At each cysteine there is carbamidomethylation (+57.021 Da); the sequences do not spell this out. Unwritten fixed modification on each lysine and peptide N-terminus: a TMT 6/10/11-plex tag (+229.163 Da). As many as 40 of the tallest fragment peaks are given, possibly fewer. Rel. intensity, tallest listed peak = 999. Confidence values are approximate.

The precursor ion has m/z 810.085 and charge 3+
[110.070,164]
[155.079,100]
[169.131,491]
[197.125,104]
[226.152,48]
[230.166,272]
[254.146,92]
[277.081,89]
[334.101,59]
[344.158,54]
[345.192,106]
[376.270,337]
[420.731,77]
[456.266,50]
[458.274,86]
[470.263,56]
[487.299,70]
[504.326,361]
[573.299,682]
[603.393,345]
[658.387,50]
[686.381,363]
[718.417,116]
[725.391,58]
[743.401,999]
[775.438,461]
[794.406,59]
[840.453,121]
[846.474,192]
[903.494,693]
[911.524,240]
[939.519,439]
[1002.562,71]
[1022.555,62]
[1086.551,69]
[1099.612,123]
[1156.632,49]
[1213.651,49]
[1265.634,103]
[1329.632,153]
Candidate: DIDLGPVM(+15.99)EGGPVGAGDVQK
Assignment confidence: high
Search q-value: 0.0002
Protein match: Transport and Golgi organization protein 1 homolog (Mia3, Q8BI84)
Protein positions: 1135-1154
Measured neutral mass: 2427.233 Da
Residues the ladder does not order: none
Peak annotations: 376.270: y1 | 504.326: y2 | 603.393: y3 | 718.417: y4 | 775.438: y5 | 846.474: y6 | 903.494: y7 | 1002.562: y8 | 1099.612: y9 | 1156.632: y10 | 1213.651: y11 | 345.192: b1 | 458.274: b2 | 573.299: b3 | 686.381: b4 | 743.401: b5 | 840.453: b6 | 939.519: b7 | 1086.551: b8 | 1329.632: b11 | 487.299: y2-NH3 | 725.391: b5-H2O | 1022.555: b8-CH4SO | 1265.634: b11-CH4SO | 658.387: a4 | 911.524: a7 | 155.079: int(GP) | 169.131: int(PV-CO) | 197.125: int(PV) | 254.146: int(GPV) | 277.081: int(M(+15.99)E) | 334.101: int(M(+15.99)EG) | 344.158: int(PVM(+15.99)) | 230.166: tag ion

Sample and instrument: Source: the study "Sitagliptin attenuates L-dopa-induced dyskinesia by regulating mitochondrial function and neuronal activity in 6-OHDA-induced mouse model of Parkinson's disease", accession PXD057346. The biological source of the sample is Mus musculus. Conditions of this sample: run type: fraction series; material: striatum; mixed conditions: vehicle + L-dopa and sitagliptin + L-dopa; fraction: fraction 09. Cleaved with trypsin. MS instrument: Orbitrap Exploris 240 | fragmentation: HCD.